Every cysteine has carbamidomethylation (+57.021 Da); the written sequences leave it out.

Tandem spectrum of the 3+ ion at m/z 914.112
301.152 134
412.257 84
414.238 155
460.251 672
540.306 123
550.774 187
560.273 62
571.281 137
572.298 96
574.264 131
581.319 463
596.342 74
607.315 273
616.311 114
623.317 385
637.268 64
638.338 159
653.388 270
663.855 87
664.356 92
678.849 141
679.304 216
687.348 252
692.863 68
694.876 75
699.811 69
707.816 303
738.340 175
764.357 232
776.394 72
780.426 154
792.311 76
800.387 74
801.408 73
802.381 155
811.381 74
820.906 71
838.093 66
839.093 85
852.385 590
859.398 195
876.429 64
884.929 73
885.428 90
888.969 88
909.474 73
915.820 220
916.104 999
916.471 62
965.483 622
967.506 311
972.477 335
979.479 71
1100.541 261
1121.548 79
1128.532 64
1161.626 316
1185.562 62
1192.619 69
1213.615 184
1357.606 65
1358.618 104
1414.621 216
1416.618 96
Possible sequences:
* ATQLCLDGIQILGGN[+0.9840]GYINDYPTSR (confidence 95%)
Chemical formula: C118H186N32O41S | Theoretical neutral mass: 2739.3174 Da | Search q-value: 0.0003 | Precursor neutral mass: 2739.314 Da
Annotated peaks:
b3	301.15
int GIQI	412.26
b4	414.24
y4	460.25
b5	574.26
y5	623.32
y12++	679.30
b6	687.35
y13++	707.82
y6	738.34
y14++	764.36
b7	802.38
y15++	820.91
y7	852.39
b8	859.40
y16++	884.93
y16++ 13C	885.43
y8	965.48
b9	972.48
b10	1100.54
y9	1128.53
y10	1185.56
b11	1213.62
y12	1357.61
y12 13C	1358.62
y13	1414.62

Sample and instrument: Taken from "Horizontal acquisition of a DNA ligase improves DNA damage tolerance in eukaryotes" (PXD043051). This sample is of Adineta vaga origin. Sample conditions: material: whole animal soluble protein extract. Digestion was done with trypsin. MS instrument: timsTOF Pro.